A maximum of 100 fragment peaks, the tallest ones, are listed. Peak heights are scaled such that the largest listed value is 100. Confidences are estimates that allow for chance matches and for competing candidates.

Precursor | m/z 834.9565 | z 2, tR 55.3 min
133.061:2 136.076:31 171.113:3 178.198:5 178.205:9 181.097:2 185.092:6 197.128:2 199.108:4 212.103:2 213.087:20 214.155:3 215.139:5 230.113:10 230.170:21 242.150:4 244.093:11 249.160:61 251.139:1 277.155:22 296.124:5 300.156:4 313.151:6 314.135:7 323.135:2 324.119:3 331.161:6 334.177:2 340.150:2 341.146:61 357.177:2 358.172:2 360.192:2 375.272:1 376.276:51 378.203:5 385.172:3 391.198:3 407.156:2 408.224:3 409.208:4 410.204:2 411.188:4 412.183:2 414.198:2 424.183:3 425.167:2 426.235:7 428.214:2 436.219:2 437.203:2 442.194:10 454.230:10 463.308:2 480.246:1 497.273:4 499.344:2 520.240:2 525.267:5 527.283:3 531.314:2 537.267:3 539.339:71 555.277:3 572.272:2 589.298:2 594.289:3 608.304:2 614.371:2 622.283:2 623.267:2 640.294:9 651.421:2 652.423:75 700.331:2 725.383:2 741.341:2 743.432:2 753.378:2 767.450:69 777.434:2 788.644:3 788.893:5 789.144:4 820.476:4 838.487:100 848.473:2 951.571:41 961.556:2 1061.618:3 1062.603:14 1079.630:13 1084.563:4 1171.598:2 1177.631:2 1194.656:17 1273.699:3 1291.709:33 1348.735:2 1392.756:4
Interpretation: YITPDQLADLYK[TMT6plex]
P(correct): 0.99
PTMs: a TMT 6/10/11-plex tag on K12
Elemental formula: C75[13C]4H122N15[15N]O23
Error: +0.7 ppm
Matched intensity: 84%
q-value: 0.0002
Protein match: Alpha-enolase (Eno1, P17182)
Protein positions: 270-281
Order not fixed by the main ion series: Y1-I2
Matched peaks: y5 at 838.487 | y3 at 652.423 | y2 at 539.339 | y4 at 767.450 | a2 at 249.160 | int. PDQ at 341.146 | y1 at 376.276 | y6 at 951.571 | y9 at 1291.709 | immonium Y at 136.076 | b2 at 277.155 | cleaved tag at 230.170 | int. PD at 213.087 | y8 at 1194.656 | y7-NH3 at 1062.603 | y7 at 1079.630 | int. DQ at 244.093 | int. TPDQ at 442.194 | int. PDQL at 454.230 | int. PDQLAD at 640.294 | int. TPD at 314.135 | int. PD-CO at 185.092 | int. PDQLA at 525.267 | int. TPD-H2O at 296.124 | b3 at 378.203 | int. IT at 215.139 | int. LAD at 300.156 | y5-H2O at 820.476 | y10 at 1392.756 | int. QL at 242.150 | int. TP at 199.108 | int. TP-CO at 171.113 | int. QL-CO at 214.155 | y7-H2O at 1061.618 | y9-H2O at 1273.699 | int. DQL at 357.177 | int. IT-H2O at 197.128 | int. DQLA at 428.214 | int. TP-H2O at 181.097 | y7-H2O++ at 531.314 | y8-NH3 at 1177.631 | b5-H2O at 572.272 | b3-H2O at 360.192 | b6-H2O at 700.331

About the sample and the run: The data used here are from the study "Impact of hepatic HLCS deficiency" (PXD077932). Sample organism: Mus musculus. Sample details: run type: fraction series; material: liver; genotype: Hlcs floxed; time: 24 h fasted; tmt mix: eGFP-injected control and iCre-injected Hlcs liver knockout; fraction: 2. Protein cleavage by trypsin. The mass spectrometer used was Orbitrap Fusion Lumos, with HCD as the fragmentation method.